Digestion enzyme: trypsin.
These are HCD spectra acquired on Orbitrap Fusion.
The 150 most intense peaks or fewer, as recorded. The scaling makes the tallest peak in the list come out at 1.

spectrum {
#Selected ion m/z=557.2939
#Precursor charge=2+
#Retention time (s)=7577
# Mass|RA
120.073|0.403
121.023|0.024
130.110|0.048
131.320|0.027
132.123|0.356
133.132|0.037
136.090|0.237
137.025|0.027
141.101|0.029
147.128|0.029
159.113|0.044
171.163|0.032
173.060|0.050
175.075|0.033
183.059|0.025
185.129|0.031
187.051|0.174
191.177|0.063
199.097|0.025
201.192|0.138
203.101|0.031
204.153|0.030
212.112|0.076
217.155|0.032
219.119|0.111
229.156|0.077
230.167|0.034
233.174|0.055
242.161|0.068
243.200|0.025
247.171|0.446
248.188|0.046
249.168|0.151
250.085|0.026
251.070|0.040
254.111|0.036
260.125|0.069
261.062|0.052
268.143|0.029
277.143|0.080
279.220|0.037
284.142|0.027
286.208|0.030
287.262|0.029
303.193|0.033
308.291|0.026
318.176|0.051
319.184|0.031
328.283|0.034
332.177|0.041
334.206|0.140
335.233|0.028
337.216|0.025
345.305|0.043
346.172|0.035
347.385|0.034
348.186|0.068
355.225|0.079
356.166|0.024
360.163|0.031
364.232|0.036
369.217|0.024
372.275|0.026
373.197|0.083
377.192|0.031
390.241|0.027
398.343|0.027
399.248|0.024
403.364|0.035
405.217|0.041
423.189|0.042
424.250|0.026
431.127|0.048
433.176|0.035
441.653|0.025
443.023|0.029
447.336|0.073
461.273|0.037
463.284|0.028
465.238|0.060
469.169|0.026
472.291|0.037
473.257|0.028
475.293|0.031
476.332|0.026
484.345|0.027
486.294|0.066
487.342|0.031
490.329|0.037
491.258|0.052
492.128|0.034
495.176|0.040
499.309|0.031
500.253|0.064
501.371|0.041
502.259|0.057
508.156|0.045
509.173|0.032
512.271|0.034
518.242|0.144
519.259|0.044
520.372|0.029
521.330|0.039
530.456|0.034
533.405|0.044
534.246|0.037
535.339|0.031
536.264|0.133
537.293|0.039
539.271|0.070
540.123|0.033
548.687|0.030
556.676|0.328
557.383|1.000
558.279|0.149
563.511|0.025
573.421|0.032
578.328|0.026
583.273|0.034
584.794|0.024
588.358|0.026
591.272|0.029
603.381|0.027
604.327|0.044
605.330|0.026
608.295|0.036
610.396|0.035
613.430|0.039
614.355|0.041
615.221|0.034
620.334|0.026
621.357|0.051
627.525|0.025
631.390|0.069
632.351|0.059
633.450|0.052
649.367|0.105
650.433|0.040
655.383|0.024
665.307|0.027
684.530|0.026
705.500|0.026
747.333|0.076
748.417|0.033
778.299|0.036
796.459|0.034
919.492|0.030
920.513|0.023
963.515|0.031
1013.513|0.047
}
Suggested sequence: YLSTALFADL
Chance of being right: 75%
Competing matches: none in contention
Measured neutral mass: 1112.573 Da
Interpreted peaks: 318.176: y3 | 578.328: y5 | 465.238: b4 | 536.264: b5 | 649.367: b6 | 346.172: b3-18 | 518.242: b5-18 | 249.168: a2 | 621.357: a6